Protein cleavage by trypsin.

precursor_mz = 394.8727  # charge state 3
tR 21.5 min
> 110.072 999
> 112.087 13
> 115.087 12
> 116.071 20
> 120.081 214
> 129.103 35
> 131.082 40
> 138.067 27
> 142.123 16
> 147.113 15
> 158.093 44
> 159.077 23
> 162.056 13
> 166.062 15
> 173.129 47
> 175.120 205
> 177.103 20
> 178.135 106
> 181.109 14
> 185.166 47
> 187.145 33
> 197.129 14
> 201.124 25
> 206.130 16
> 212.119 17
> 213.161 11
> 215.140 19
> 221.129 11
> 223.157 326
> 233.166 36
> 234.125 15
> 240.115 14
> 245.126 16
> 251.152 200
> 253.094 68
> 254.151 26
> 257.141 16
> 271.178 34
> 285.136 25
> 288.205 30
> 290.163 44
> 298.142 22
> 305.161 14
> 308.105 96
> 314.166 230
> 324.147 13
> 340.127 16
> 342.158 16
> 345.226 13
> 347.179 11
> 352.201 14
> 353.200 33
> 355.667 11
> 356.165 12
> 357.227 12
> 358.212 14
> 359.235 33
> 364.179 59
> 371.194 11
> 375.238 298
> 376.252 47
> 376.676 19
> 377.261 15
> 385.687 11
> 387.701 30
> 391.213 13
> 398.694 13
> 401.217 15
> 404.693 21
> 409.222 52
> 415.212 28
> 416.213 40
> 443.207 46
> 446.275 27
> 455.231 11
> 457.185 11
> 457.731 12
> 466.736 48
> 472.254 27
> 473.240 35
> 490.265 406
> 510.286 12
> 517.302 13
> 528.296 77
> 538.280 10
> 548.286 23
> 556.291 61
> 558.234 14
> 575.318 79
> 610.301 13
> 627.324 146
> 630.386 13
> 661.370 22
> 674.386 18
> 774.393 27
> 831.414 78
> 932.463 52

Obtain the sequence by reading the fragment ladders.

In neutral form, the 3+ precursor at m/z 394.8727 has a mass of 1181.596 Da.

y series, C-terminal residue first, counted from water plus a proton (19.018):
y1 175.120: +156.102 = R
y2 288.205: +113.085 = L/I
y3 375.238: +87.033 = S
y4 490.265: +115.027 = D
y5 627.324: +137.059 = H
y6 774.393: +147.069 = F
y7 831.414: +57.021 = G
y8 932.463: +101.049 = T
Gap from the last y ion to MH+: 250.14 = a gap consistent with H + L/I

b-ion series, N-terminus onward, starting at 1.007 (a proton):
b2 251.152: +250.145 = a gap consistent with H + L/I
b3 352.201: +101.049 = T
b4 409.222: +57.021 = G
b5 556.291: +147.069 = F

Sequence with mass gaps: (250.145 Da)TGFHDSLR. Any L could be I.

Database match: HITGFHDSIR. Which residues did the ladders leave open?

Gap 250.145 -> HI (250.143)
The peptide's calculated mass is 1181.594 Da.

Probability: 0.99
Peaks accounted for:
| m/z | ion |
|---|---|
| 110.072 | immonium H |
| 490.265 | y4 |
| 223.157 | a2 |
| 375.238 | y3 |
| 314.166 | y5++ |
| 120.081 | immonium F |
| 175.120 | y1 |
| 251.152 | b2 |
| 627.324 | y5 |
| 831.414 | y7 |
| 528.296 | a5 |
| 253.094 | internal HD |
| 556.291 | b5 |
| 409.222 | b4 |
| 932.463 | y8 |
| 466.736 | y8++ |
| 173.129 | internal SI-CO |
| 443.207 | internal TGFH |
| 158.093 | y1-NH3 |
| 416.213 | y7++ |
| 131.082 | internal TG-CO |
| 473.240 | y4-NH3 |
| 271.178 | y2-NH3 |
| 187.145 | internal IT-CO |
| 387.701 | y6++ |
| 288.205 | y2 |
| 774.393 | y6 |
| 472.254 | y4-H2O |
| 201.124 | internal SI |
| 285.136 | internal FH |
| 159.077 | internal TG |
| 404.693 | b7++ |
| 215.140 | internal IT |
| 342.158 | internal GFH |
| 340.127 | internal HDS |
| 257.141 | internal FH-CO |
| 305.161 | y5-H2O++ |
| 197.129 | internal IT-H2O |
| 358.212 | y3-NH3 |
| 352.201 | b3 |
| 391.213 | b4-H2O |
| 610.301 | y5-NH3 |
| 112.087 | immonium R-NH3 |
| 357.227 | y3-H2O |
| 457.731 | y8-H2O++ |
| 347.179 | b6++ |
| 457.185 | internal GFHD |
| 538.280 | b5-H2O |